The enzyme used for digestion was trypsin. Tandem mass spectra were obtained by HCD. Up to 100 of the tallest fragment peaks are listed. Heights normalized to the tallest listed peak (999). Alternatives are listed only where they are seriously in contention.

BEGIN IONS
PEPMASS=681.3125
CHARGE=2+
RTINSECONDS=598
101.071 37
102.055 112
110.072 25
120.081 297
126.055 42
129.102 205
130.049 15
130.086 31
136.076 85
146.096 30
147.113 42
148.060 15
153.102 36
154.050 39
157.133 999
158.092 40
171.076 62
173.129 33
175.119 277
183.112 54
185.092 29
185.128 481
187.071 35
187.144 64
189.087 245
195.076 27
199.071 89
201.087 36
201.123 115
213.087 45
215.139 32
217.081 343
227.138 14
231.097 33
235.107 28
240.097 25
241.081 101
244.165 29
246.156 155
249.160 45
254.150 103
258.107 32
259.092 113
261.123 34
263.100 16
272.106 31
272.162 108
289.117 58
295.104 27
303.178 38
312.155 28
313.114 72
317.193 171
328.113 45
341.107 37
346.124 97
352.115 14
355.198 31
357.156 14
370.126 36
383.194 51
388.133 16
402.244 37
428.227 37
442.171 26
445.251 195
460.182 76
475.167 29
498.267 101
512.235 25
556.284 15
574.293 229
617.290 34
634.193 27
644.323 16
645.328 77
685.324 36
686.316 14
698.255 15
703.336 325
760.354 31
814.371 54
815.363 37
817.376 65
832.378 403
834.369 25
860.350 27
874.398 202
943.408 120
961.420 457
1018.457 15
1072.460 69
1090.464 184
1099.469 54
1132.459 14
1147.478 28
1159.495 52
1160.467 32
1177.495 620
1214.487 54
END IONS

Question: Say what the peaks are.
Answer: y1 = 175.119, y2 = 246.156, y3 = 317.193, y4 = 445.251, y5 = 574.293, y6 = 703.336, y7 = 832.378, y8 = 961.420, y9 = 1090.464, y10 = 1177.495, b2 = 185.128, b3 = 272.162, y1-NH3 = 158.092, y4-NH3 = 428.227, y5-H2O = 556.284, y6-H2O = 685.324, y6-NH3 = 686.316, y7-H2O = 814.371, y8-H2O = 943.408, y9-H2O = 1072.460, y10-NH3 = 1160.467, b3-H2O = 254.150, b4-H2O = 383.194, b5-H2O = 512.235, a2 = 157.133, a3 = 244.165, internal-LS-CO = 173.129, internal-LS-H2O = 183.112, internal-SE-CO = 189.087, internal-SE-H2O = 199.071, internal-LS = 201.123, internal-SE = 217.081, internal-EE-CO = 231.097, internal-EQ-H2O = 240.097, internal-EE-H2O = 241.081, internal-EQ = 258.107, internal-EE = 259.092, internal-SEE-H2O = 328.113, internal-SEE = 346.124, internal-EEQ(deam)-H2O = 370.126, internal-EEQ(deam) = 388.133, internal-SEEQ(deam) = 475.167, immonium Q = 101.071, immonium E = 102.055

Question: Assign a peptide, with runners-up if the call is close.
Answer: ALSEEQ(deam)EEQAAR 99%

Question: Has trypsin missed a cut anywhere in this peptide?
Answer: Missed sites: 0.

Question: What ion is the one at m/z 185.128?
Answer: The ion b2 accounts for m/z 185.128: the first 2 residues (AL), charge 1+.

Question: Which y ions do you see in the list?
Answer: y1, y2, y3, y4, y5, y6, y7, y8, y9 and y10.